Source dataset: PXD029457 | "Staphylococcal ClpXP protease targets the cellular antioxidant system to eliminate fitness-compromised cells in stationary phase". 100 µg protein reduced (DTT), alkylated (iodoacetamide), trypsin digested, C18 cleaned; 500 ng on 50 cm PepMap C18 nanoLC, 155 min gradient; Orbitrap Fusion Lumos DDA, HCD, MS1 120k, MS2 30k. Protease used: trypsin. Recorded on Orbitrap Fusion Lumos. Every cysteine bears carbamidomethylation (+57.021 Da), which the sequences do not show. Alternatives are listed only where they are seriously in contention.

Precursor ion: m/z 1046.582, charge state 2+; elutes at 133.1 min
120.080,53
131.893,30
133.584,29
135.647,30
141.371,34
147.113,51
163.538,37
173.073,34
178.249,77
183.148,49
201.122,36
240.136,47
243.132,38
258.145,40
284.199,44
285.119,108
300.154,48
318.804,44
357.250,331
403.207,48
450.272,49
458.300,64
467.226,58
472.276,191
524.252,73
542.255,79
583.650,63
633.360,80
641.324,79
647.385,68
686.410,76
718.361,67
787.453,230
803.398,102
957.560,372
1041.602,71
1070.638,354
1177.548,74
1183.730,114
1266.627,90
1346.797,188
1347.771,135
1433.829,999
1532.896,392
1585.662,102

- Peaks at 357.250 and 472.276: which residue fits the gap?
  The peaks are 115.026 apart, matching aspartate (D) with residue mass 115.027.

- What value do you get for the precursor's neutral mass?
  2091.149 Da, from (m/z − 1.00728) × 2.

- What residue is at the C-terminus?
  Lysine (K).

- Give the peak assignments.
    147.113 y1 +K
  357.250 y3 +PI
  472.276 y4 +D
  686.410 y6 +TI
  787.453 y7 +T
  957.560 y9 +GI
  1070.638 y10 +L
  1183.730 y11 +L
  1346.797 y12 +Y
  1433.829 y13 +S
  1532.896 y14 +V
  285.119 b4-18
  542.255 b7-18
  641.324 b8-18
  201.122 internal SL
  240.136 internal GSL-18
  258.145 internal GSL
  284.199 internal LLG

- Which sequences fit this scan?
  GSSAGSLVSYLLGITTIDPIK [high]

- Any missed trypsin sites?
  No, none.

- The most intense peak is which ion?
  Identity of m/z 1433.829: y13 - the last 13 residues (SYLLGITTIDPIK), charge 1+.

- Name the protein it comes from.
  DNA polymerase III subunit alpha (dnaE, P63979), residues 309 to 329.